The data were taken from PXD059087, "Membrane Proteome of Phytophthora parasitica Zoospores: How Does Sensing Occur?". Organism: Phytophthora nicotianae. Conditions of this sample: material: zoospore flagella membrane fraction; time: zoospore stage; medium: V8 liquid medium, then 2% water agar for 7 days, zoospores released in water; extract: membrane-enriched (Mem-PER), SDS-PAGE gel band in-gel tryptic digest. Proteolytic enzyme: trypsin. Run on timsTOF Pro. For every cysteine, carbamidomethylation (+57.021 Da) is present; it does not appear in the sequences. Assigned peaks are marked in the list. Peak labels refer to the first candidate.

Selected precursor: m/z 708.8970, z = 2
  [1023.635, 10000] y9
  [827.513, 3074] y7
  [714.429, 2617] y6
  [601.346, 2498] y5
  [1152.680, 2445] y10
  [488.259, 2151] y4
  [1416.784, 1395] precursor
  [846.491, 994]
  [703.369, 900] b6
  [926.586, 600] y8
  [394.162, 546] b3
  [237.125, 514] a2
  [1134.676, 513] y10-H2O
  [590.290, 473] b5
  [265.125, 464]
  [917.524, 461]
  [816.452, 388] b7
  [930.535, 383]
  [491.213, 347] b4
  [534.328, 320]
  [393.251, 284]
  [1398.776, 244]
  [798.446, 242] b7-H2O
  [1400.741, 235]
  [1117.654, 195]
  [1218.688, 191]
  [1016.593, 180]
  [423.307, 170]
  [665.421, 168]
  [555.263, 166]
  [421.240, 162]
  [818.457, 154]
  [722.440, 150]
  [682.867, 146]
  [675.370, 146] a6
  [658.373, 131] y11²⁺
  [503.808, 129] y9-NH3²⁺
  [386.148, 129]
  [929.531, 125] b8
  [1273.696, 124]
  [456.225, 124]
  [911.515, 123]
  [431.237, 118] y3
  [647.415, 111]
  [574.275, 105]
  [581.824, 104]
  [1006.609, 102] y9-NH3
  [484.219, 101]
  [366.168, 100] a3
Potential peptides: {"TYEPVLLLGQQR": 0.99}
Mods: none
Precursor mass error: +1.5 ppm
Explained intensity: 83%
Cleavages seen: 9 of 11
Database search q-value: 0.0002
Order taken from the database: Q10-R12